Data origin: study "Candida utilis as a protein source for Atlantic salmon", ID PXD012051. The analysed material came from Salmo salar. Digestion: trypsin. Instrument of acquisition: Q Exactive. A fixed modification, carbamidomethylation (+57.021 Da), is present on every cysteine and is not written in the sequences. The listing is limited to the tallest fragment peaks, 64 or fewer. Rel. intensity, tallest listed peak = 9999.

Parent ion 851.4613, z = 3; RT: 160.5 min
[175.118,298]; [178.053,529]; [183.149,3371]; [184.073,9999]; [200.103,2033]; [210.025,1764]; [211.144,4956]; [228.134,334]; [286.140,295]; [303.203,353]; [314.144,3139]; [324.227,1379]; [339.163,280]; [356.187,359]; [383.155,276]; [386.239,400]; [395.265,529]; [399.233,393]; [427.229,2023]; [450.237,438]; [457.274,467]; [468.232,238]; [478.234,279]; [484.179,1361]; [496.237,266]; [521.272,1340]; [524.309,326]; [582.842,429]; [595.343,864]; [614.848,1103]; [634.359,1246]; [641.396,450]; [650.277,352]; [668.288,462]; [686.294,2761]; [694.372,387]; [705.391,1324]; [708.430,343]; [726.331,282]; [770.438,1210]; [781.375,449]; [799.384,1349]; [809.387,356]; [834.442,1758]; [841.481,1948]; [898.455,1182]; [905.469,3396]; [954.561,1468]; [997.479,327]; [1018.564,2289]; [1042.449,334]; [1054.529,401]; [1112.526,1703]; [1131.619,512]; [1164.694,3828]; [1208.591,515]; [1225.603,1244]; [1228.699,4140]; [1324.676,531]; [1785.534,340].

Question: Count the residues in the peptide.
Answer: The peptide has 25 residues.

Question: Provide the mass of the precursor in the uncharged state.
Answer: Neutral mass: 2551.362 Da; formula: (m/z − 1.00728) × 3.

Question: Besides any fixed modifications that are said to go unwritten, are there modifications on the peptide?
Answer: Yes, the peptide is modified: oxidation on M22.

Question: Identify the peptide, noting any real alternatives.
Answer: AQNLPDSTLGDLVPLIAEALAM[Oxidation]GVK (prob. 99%)

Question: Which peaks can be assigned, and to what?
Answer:
mz,ion
200.103,b2
286.140,int(LGD)
303.203,y3
314.144,b3
324.227,int(PLI)
386.239,y4-CH4SO
395.265,int(PLIA)
399.233,a4
427.229,b4
450.237,y4
457.274,y5-CH4SO
521.272,y5
524.309,int(PLIAE)
595.343,int(PLIAEA)
614.848,y12 2+
634.359,y6
641.396,y7-CH4SO
705.391,y7
726.331,b7
770.438,y8-CH4SO
809.387,b8-H2O
834.442,y8
841.481,y9-CH4SO
905.469,y9
954.561,y10-CH4SO
997.479,b10
1018.564,y10
1112.526,b11
1164.694,y12-CH4SO
1208.591,b12-NH3
1225.603,b12
1228.699,y12
1324.676,b13

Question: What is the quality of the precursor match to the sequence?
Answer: The calculated m/z is 851.4595, so the error is +2.1 ppm.

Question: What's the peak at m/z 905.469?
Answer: The peak at m/z 905.469 belongs to y9, i.e. the last 9 residues (AEALAMGVK), charge 1+.

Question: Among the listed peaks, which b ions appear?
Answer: b2, b3, b4, b7, b10, b11, b12 and b13.